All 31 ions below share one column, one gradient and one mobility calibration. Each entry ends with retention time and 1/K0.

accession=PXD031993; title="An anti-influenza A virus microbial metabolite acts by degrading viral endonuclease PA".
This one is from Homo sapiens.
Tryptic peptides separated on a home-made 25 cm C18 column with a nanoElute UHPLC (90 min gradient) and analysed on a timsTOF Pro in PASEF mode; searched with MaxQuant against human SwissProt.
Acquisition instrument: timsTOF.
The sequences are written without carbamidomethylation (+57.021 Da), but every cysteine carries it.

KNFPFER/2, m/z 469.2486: 21.9 min, 1/K0 0.828
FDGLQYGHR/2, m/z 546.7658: 19.6 min, 1/K0 0.905
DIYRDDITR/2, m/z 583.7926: 18.4 min, 1/K0 0.909
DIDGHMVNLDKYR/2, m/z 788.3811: 32.2 min, 1/K0 1.086
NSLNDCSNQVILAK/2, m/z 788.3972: 30.0 min, 1/K0 1.059
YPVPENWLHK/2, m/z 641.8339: 42.3 min, 1/K0 0.957
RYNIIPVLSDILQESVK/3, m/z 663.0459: 84.1 min, 1/K0 0.853
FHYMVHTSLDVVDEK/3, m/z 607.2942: 38.5 min, 1/K0 0.814
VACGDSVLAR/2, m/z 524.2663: 16.8 min, 1/K0 0.865
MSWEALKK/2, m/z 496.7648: 25.3 min, 1/K0 0.851
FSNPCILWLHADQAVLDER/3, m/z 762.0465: 71.5 min, 1/K0 0.935
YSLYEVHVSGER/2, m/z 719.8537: 32.3 min, 1/K0 1.023
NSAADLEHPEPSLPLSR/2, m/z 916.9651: 40.1 min, 1/K0 1.147
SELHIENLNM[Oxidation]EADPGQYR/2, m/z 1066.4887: 36.8 min, 1/K0 1.189
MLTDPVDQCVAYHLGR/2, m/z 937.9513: 48.4 min, 1/K0 1.147
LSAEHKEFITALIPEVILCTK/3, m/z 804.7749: 77.8 min, 1/K0 0.978
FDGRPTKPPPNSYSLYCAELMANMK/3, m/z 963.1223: 54.5 min, 1/K0 1.054
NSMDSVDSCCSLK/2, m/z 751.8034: 19.6 min, 1/K0 1.009
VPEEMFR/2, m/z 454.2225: 27.2 min, 1/K0 0.826
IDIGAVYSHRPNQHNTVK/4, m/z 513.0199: 22.0 min, 1/K0 0.840
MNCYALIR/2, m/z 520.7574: 34.7 min, 1/K0 0.882
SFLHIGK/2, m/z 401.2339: 26.8 min, 1/K0 0.782
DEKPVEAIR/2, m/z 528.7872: 12.1 min, 1/K0 0.867
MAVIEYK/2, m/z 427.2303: 26.4 min, 1/K0 0.794
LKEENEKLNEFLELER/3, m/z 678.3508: 46.8 min, 1/K0 0.927
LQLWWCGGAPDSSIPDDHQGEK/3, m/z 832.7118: 60.6 min, 1/K0 0.925
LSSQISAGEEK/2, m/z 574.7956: 11.6 min, 1/K0 0.886
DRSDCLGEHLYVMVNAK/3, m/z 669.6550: 45.3 min, 1/K0 0.978
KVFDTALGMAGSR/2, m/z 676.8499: 33.7 min, 1/K0 0.976
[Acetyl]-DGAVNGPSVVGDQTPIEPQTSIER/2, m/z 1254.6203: 52.2 min, 1/K0 1.319
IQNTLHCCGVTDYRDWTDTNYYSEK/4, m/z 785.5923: 43.7 min, 1/K0 0.985